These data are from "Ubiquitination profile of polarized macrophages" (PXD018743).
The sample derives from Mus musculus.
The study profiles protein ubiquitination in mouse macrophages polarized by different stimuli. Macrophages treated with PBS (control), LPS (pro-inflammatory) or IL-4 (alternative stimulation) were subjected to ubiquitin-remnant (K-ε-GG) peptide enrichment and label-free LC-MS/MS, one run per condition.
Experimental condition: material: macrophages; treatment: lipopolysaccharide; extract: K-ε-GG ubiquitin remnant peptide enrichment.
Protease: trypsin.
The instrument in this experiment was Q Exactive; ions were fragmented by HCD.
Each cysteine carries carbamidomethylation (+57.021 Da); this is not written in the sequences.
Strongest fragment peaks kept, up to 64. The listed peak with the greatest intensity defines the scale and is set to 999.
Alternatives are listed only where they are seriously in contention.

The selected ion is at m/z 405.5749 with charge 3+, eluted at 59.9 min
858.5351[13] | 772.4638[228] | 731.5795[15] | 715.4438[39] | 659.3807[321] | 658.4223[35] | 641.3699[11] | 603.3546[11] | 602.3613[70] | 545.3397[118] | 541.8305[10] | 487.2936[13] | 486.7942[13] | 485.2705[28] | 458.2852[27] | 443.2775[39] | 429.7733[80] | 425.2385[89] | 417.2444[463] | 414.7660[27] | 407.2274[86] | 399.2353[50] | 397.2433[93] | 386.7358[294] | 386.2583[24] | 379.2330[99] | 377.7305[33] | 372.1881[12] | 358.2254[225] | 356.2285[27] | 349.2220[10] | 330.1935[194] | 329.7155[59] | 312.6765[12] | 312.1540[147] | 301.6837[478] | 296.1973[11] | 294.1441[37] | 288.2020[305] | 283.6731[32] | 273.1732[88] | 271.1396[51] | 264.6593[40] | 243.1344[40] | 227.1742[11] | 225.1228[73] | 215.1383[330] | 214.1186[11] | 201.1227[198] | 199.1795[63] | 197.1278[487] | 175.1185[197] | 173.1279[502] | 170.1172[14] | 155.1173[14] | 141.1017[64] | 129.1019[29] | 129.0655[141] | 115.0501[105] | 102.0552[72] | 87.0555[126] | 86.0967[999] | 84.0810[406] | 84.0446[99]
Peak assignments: y1 +R 175.1185 | y2 +L 288.2020 | y3 +E 417.2444 | y4 +K[+114.0429] 659.3807 | y4²⁺ 330.1935 | y5 +L 772.4638 | y5²⁺ 386.7358 | y6²⁺ +L 443.2775 | y7²⁺ +S 486.7942 | b2 +EI 243.1344 | y3-H2O 399.2353 | y4-H2O 641.3699 | y5-H2O²⁺ 377.7305 | b2-H2O 225.1228 | b3-H2O 312.1540 | b4-H2O 425.2385 | a1 102.0552 | a2 215.1383 | internal IS-CO 173.1279 | internal LL-CO 199.1795 | internal IS 201.1227 | internal LL 227.1742 | internal LK[+114.0429] 356.2285 | internal K[+114.0429]E 372.1881 | internal LK[+114.0429]E 485.2705 | imm(E-H2O) 84.0446 | imm(L/I) 86.0967 | y7²⁺ M+1 487.2936
Interpretation: EISLLK[+114.0429]ELR
Estimated confidence: 99%
Mods: a diglycine remnant of ubiquitin on K6; Formula: C53H95N15O17; Theoretical neutral mass: 1213.7030 Da; Intensity explained: 60%; Bonds covered: 7 of 8; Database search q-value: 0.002; Protein match: Cyclin-dependent kinase 1 (Cdk1, P11440); Residues: 51-59; Measured neutral mass: 1213.703 Da; Order not shown by the fragments: E1-I2